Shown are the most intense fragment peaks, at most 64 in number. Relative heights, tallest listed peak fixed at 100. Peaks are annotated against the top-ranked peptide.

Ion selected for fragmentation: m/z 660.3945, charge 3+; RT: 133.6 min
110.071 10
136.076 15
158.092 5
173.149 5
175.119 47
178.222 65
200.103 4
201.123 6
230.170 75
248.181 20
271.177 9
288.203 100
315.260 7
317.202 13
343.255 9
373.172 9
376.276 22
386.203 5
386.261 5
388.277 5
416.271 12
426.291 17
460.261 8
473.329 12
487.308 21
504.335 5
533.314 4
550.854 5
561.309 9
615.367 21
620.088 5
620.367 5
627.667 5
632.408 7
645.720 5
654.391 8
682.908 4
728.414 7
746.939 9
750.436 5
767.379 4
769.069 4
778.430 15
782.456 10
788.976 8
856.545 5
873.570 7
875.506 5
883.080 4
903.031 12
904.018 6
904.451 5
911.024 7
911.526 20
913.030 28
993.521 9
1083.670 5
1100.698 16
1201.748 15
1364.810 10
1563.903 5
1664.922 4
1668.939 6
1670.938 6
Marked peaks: 175.12 (y1), 873.57 (y5), 1100.70 (y8), 550.85 (y8^2), 1201.75 (y9), 1364.81 (y10), 682.91 (y10^2), 746.94 (y11^2), 1563.90 (y12), 782.46 (y12^2), 317.20 (b1), 416.27 (b2), 487.31 (b3), 615.37 (b4), 778.43 (b5), 993.52 (b8), 788.98 (b11^2), 903.03 (b13^2), 158.09 (y1-NH3), 386.20 (y3-NH3), 856.55 (y5-NH3), 1083.67 (y8-NH3), 388.28 (a2), 750.44 (a5), 654.39 (parent-H2O^3), 136.08 (Imm-Y), 230.17 (tag ion)
Shortlist:
  [+229.1629]-SVAQYTGGIIK[+229.1629]VER, very high, 99%
Modified residues: a TMT 6/10/11-plex tag on the N-terminus and a TMT 6/10/11-plex tag on K11 | Chemical formula: C83[13C]8H153N21[15N]2O25 | Precursor error: -0.0 ppm | Cleavages seen: 10 of 13 | Taxon: Mus musculus | Precursor neutral mass: 1978.162 Da | Residues whose order the peaks leave open: I10-K11, V12-E13

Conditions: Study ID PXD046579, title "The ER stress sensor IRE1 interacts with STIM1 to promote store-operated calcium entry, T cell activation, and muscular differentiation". Sample origin: Mus musculus. The sample: strain: mouse embryonic fibroblasts; material: cells; medium: 25 mM glucose medium; extract: Fe-NTA phosphopeptide enrichment; mixed genotypes: IRE1 knockout and IRE1 knockout with IRE1-HA re-expression. The protease used was trypsin. The measurements used Orbitrap Fusion Lumos as the mass spectrometer and HCD for fragmentation.